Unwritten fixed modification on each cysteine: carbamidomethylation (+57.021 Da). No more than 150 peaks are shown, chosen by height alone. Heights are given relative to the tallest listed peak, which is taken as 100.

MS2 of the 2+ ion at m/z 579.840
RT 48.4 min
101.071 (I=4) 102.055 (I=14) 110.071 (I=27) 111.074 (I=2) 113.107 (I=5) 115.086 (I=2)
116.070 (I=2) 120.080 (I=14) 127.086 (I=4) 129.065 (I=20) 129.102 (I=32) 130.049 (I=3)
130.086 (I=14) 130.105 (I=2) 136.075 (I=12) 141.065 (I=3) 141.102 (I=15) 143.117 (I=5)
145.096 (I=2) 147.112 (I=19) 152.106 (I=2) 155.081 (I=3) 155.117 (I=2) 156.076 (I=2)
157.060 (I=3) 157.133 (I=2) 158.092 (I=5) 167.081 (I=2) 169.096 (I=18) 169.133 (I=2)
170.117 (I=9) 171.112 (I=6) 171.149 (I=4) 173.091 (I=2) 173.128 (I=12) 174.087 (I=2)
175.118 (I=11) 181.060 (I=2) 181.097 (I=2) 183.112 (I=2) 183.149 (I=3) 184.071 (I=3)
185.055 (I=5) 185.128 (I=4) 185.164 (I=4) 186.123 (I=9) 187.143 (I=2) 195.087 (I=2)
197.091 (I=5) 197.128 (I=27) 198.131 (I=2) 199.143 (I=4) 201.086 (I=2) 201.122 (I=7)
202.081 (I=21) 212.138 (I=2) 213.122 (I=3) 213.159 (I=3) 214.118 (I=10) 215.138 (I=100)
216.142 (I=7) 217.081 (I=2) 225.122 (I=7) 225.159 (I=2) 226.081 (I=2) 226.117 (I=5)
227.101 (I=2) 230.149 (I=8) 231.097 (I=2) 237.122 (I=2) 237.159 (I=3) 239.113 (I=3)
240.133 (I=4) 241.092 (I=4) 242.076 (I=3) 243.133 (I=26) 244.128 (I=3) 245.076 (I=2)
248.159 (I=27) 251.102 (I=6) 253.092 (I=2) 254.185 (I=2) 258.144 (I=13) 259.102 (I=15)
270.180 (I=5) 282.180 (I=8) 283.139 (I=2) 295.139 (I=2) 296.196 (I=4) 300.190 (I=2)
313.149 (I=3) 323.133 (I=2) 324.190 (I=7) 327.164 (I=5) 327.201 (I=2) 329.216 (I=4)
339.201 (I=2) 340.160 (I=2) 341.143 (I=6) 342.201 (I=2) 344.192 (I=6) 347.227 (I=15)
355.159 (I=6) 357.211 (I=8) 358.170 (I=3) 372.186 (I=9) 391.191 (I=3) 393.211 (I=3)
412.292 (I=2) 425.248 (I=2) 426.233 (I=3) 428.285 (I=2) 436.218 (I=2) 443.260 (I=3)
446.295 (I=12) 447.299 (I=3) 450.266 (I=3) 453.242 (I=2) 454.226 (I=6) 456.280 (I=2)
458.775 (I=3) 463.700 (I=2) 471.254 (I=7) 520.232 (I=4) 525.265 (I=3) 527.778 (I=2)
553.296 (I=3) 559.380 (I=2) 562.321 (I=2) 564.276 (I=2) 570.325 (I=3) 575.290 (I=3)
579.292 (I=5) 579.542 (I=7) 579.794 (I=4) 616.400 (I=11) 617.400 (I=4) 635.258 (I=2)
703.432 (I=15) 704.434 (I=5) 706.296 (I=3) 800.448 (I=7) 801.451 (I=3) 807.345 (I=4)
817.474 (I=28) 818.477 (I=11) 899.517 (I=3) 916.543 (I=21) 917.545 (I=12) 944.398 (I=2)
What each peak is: 147.11 y1 +K, 248.16 y2 +T, 347.23 y3 +V, 446.30 y4 +V, 559.38 y5 +I, 616.40 y6 +G, 703.43 y7 +S, 817.47 y8 +N, 916.54 y9 +V, 458.78 y9++, 243.13 b2 +EI, 342.20 b3 +V, 129.10 y1-H2O, 130.09 y1-NH3, 230.15 y2-H2O, 329.22 y3-H2O, 428.29 y4-H2O, 300.19 y6-NH3++, 800.45 y8-NH3, 899.52 y9-NH3, 450.27 y9-NH3++, 225.12 b2-H2O, 324.19 b3-H2O, 525.27 b5-H2O, 102.06 a1, 215.14 a2, 143.12 int GI-CO, 171.11 int GI, 171.15 int VV-CO, 173.13 int VT-CO, 174.09 int NS-CO, 183.11 int VT-H2O, 184.07 int NS-H2O, 185.16 int IV-CO, 186.12 int VN-CO, 199.14 int VV, 201.12 int VT, 202.08 int NS, 213.16 int IV, 214.12 int VN, 240.13 int SGI-H2O, 241.09 int NSG-H2O, 258.14 int SGI, 259.10 int NSG, 270.18 int GIV, 327.20 int IVN, 357.21 int SGIV, 358.17 int VNSG, 372.19 int NSGI, 130.11 y1-H2O iso1, 216.14 a2 iso1, 447.30 y4 iso1, 617.40 y6 iso1, 704.43 y7 iso1, 801.45 y8-NH3 iso1, 818.48 y8 iso1, 917.55 y9 iso1
ID: EIVNSGIVVTK [0.99]
Modifications: none
Formula: C51H91N13O17
Intensity explained: 59%
Protein: Bm7169, isoform g; Bm7169, isoform h (Bm7169, A0A4E9FUD2)
Location: 752-762
Measured neutral mass: 1157.665 Da

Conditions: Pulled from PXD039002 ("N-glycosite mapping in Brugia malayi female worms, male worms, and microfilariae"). In terms of species, the sample is from Brugia malayi. Experimental condition: material: microfilariae; time: microfilariae; treatment: PNGase F deglycosylation in 18O water; extract: total tryptic peptides (no enrichment). The protease used was trypsin. Data were collected with HCD fragmentation on Q Exactive.